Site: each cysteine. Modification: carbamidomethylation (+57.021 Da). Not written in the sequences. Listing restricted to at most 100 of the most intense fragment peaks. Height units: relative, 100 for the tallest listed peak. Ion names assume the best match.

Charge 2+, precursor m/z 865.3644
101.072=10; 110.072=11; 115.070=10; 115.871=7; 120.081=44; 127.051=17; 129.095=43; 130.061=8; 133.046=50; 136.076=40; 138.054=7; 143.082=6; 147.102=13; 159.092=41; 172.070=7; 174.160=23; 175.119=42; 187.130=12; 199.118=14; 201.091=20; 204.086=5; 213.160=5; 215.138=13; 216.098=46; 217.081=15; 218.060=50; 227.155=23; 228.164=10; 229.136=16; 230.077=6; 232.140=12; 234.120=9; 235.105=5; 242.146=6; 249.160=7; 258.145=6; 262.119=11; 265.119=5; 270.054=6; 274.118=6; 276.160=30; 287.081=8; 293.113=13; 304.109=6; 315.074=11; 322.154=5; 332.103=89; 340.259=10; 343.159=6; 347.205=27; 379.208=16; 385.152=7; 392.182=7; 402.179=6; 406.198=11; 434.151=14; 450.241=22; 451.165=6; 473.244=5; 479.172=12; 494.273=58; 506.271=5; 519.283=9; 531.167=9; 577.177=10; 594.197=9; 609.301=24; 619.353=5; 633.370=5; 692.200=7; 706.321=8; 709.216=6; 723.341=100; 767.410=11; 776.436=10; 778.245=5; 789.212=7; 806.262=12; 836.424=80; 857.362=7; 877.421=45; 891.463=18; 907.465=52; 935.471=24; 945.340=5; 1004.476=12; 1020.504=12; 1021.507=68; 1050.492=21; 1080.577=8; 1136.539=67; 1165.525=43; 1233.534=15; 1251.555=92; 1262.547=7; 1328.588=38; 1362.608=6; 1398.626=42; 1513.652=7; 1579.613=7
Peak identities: 723.341 -> y6; 1251.555 -> y11; 332.103 -> b3; 836.424 -> y7; 1021.507 -> y9; 1136.539 -> y10; 494.273 -> y4; 907.465 -> y8; 218.060 -> b2; 120.081 -> immonium F; 175.119 -> y1; 1398.626 -> y12; 347.205 -> y3; 609.301 -> y5; 1004.476 -> y9-17; 479.172 -> b4; 315.074 -> b3-17; 262.119 -> internal-NF; 577.177 -> b5-17; 594.197 -> b5; 706.321 -> y6-17; 692.200 -> b6-17; 172.070 -> internal-GN; 304.109 -> a3; 343.159 -> internal-IND; 230.077 -> internal-DN
Likeliest peptide: CGNFDDNAINDFATR - 99%
Modified residues: only the fixed ones | Calculated monoisotopic mass: 1728.7162 Da | Matched intensity: 48% | Backbone bonds with an ion: 12 of 14 | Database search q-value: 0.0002 | Protein match: Mucin-5B (MUC5B, Q9HC84) | Peptide ends: one end was not made by the enzyme | Order not shown by the fragments: C1-G2, A13-T14

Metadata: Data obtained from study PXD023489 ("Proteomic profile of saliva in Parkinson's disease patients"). Taxonomy: Homo sapiens. Recorded for this sample: material: saliva. For digestion, trypsin was used. Measurements were performed with Q Exactive as the instrument.